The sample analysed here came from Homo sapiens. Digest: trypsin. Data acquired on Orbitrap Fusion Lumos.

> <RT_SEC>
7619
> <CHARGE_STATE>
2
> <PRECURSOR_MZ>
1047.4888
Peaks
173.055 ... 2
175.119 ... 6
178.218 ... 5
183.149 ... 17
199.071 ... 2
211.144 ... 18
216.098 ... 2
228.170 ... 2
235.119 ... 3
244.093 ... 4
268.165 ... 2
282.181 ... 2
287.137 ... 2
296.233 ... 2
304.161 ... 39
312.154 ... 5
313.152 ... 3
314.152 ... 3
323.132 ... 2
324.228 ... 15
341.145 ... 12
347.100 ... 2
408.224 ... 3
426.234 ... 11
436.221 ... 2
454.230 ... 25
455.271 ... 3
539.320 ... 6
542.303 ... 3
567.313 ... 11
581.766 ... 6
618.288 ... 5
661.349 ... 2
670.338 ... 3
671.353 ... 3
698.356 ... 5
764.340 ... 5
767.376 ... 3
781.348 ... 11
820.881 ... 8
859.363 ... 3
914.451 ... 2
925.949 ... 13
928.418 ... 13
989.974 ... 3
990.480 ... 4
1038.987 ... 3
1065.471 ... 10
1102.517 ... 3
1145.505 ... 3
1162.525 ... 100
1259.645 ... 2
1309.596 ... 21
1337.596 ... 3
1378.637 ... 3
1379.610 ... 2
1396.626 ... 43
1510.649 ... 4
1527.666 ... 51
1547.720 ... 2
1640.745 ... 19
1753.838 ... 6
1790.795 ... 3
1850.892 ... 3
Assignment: N[+0.9840]GAPIIMSFPHFYQADER 99%
Formula: C95H136N24O28S; Monoisotopic mass: 2092.9677 Da; Precursor error: -2.2 ppm; Cleavages seen: 15 of 17; Protein's organism: Homo sapiens; Precursor neutral mass: 2092.963 Da
Peak identities: 1162.525 [y9] | 1527.666 [y12] | 1396.626 [y11] | 304.161 [y2] | 454.230 [b5] | 1309.596 [y10] | 1640.745 [y13] | 211.144 [int PI] | 183.149 [int PI-CO] | 324.228 [int PII] | 925.949 [y15++] | 928.418 [y7] | 341.145 [b4] | 781.348 [y6] | 567.313 [b6] | 426.234 [a5] | 1065.471 [y8] | 820.881 [y13++] | 539.320 [a6] | 175.119 [y1] | 1753.838 [y14] | 581.766 [y9++] | 764.340 [y12++] | 618.288 [y5] | 698.356 [b7] | 244.093 [b3] | 990.480 [y17++ M+1] | 1510.649 [y12-NH3] | 455.271 [int PIIM] | 1145.505 [y9-NH3] | 1038.987 [precursor-NH3++] | 1850.892 [y15] | 767.376 [b8-H2O] | 235.119 [int PH] | 989.974 [y17++] | 313.152 [a4] | 542.303 [int PIIMS] | 173.055 [b2] | 914.451 [b9-H2O] | 1379.610 [y11-NH3] | 436.221 [b5-H2O] | 323.132 [b4-H2O] | 282.181 [int API] | 287.137 [y2-NH3] | 216.098 [a3]